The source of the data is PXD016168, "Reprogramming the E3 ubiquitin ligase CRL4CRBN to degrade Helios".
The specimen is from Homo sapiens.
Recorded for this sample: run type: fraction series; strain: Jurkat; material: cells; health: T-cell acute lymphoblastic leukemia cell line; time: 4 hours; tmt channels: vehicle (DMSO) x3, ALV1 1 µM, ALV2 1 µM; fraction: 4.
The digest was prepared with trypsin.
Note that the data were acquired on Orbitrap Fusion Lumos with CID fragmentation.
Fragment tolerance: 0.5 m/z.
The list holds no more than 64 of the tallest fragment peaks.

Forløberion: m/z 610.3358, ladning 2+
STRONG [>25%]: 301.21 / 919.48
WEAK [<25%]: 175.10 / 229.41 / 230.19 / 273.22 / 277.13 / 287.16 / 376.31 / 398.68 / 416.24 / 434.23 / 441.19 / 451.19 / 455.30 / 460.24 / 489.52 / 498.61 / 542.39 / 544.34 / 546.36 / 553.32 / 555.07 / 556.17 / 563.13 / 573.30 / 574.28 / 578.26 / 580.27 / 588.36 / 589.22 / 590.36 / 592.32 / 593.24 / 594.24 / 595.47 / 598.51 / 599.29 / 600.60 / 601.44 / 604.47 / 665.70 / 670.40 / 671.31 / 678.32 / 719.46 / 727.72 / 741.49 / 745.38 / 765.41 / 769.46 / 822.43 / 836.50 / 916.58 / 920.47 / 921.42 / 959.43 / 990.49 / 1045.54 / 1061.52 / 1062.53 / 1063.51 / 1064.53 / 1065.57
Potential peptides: {"[+229.1629]-APGSGAVFER": "99%"}
Modified residues: a TMT 6/10/11-plex tag on the N-terminus | Monoisotopic mass: 1218.6560 Da | Mass error: +0.9 ppm | Share of listed intensity explained: 57% | Bond coverage: 8 of 9 | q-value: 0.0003 | Taxon: Homo sapiens
What each peak is:
y1: 175.10
a1: 273.22
y2-NH3: 287.16
b1: 301.21
y3-NH3: 434.23
y3: 451.19
b3: 455.30
y9(2+): 460.24
b4: 542.39
prec-H2O(2+): 601.44
b6: 670.40
b6 isotope: 671.31
y6: 678.32
a7: 741.49
b7: 769.46
y8: 822.43
b8: 916.58
y9: 919.48
y9 isotope: 920.47
b9: 1045.54